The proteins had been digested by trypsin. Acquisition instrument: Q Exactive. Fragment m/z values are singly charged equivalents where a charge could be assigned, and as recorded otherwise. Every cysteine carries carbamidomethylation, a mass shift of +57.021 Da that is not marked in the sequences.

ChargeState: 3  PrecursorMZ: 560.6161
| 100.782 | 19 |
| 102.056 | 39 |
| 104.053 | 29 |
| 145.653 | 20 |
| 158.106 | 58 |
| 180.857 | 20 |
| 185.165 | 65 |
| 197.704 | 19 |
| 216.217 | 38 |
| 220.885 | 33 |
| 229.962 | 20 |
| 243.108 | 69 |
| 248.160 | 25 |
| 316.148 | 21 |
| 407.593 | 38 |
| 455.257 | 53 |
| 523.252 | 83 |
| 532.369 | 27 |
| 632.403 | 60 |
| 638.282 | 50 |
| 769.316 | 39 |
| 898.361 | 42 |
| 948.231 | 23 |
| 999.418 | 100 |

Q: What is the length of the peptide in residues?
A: Residue count: 15.

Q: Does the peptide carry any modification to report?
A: No, none.

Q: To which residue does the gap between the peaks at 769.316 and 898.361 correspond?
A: Gap 129.045: glutamate (E), residue mass 129.043.

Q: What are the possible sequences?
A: VINQILTEMDGMSTK
ID confidence: 0.99
Also possible: none

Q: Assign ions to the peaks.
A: 102.056 = imm. E, 104.053 = imm. M, 185.165 = a2, 243.108 = int(NQ), 248.160 = y2, 455.257 = b4, 523.252 = y5, 638.282 = y6, 769.316 = y7, 898.361 = y8, 999.418 = y9

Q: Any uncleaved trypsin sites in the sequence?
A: No.